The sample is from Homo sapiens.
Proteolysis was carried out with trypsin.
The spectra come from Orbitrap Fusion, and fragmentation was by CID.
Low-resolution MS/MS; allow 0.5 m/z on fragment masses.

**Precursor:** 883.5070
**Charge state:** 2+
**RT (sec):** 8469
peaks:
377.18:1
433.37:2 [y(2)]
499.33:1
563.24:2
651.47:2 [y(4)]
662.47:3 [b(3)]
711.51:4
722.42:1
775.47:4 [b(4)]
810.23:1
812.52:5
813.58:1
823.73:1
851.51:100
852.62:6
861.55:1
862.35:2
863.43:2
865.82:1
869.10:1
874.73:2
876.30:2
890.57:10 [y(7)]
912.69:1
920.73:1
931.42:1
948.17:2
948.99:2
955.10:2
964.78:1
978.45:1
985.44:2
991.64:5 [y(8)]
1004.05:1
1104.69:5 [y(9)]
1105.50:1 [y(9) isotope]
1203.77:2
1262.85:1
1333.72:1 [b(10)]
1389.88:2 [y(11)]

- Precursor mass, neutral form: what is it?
  Result 1764.999 Da; calc: (m/z − 1.00728) × 2.

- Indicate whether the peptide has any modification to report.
  Yes: a TMT 6/10/11-plex tag on the N-terminus, oxidation on M1 and a TMT 6/10/11-plex tag on K12.

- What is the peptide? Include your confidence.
  [TMT6plex]-M[Oxidation]WVLTPAAFAGK[TMT6plex]
Estimated probability: 99%
Other contenders: none

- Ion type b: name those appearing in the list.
  b3, b4 and b10.

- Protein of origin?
  S-adenosylmethionine-dependent nucleotide dehydratase RSAD2 (RSAD2, Q8WXG1), residues 1 to 12.

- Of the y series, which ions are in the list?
  y2, y4, y7, y8, y9 and y11.